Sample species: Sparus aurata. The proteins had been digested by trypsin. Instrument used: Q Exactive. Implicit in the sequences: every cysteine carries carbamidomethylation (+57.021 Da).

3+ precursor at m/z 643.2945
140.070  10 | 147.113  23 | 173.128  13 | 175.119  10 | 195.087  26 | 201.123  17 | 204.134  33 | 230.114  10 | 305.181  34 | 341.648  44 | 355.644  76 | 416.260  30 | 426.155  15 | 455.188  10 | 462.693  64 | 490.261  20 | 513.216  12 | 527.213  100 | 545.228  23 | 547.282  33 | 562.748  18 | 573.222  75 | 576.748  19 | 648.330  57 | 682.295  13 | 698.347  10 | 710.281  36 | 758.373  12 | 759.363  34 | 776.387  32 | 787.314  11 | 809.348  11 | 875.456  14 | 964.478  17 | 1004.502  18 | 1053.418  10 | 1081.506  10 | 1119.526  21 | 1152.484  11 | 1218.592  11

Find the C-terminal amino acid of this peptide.
Residue: lysine (K).

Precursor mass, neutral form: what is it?
1926.862 Da = 3 × (m/z − 1.00728).

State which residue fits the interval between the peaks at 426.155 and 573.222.
Measured gap 147.067 versus residue mass 147.068: a match to phenylalanine (F).

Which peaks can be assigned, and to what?
147.113 is y1, 204.134 is y2, 305.181 is y3, 490.261 is y6, 547.282 is y7, 648.330 is y8, 776.387 is y9, 875.456 is y10, 1004.502 is y11, 1119.526 is y12, 1218.592 is y13, 195.087 is b2, 426.155 is b4, 573.222 is b5, 710.281 is b6, 355.644 is b6^2, 809.348 is b7, 462.693 is b8^2, 1053.418 is b9, 527.213 is b9^2, 1152.484 is b10, 576.748 is b10^2, 758.373 is y9-H2O, 759.363 is y9-NH3, 682.295 is b12-H2O^2, 545.228 is a5, 230.114 is internal QT

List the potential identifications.
HGCAFHVDEVQTGGGATGK, probability 0.99

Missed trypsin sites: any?
None present.

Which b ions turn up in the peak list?
b2, b4, b5, b6, b7, b8, b9 and b10.

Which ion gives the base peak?
What appears at m/z 527.213 is b9^2, namely the first 9 residues (HGCAFHVDE), charge 2+.

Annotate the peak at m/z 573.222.
It is b5 at m/z 573.222: the first 5 residues (HGCAF), charge 1+.